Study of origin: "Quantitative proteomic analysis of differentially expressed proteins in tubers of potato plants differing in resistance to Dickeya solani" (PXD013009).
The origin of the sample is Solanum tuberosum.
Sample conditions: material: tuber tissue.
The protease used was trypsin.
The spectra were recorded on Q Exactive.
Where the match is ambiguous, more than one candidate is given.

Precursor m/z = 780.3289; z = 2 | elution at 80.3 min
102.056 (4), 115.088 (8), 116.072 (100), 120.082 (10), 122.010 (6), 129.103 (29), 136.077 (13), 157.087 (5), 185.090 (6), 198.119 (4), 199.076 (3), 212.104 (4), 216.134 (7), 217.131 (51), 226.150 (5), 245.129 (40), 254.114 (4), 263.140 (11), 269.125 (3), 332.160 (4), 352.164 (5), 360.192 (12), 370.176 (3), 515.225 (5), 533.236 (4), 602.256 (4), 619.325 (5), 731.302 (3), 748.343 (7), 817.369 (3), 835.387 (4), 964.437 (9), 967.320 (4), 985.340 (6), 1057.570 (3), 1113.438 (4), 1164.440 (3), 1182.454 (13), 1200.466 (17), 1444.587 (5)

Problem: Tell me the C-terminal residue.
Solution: Residue: proline (P).

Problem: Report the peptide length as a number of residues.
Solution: 15 amino acid residues.

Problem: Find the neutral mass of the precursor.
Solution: Mass (neutral) 1558.643 Da, computed as (m/z − 1.00728) × 2.

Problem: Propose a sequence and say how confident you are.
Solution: KSPGGGTYSEC(mmts)SPFP
ID confidence: confident

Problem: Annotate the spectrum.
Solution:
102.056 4 imm(E)
115.088 8 none
116.072 100 y1
120.082 10 imm(F)
122.010 6 none
129.103 29 none
136.077 13 imm(Y)
157.087 5 none
185.090 6 int(SP)
198.119 4 none
199.076 3 none
212.104 4 int(PGG)
216.134 7 b2
217.131 51 none
226.150 5 none
245.129 40 y2-H2O
254.114 4 none
263.140 11 y2
269.125 3 int(PGGG)
332.160 4 int(SPF)
352.164 5 none
360.192 12 y3
370.176 3 none
515.225 5 none
533.236 4 int(PGGGTY)
602.256 4 none
619.325 5 none
731.302 3 none
748.343 7 none
817.369 3 none
835.387 4 b9
964.437 9 b10
967.320 4 none
985.340 6 none
1057.570 3 none
1113.438 4 b11
1164.440 3 none
1182.454 13 b12-H2O
1200.466 17 b12
1444.587 5 b14

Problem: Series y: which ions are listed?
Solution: y1, y2 and y3.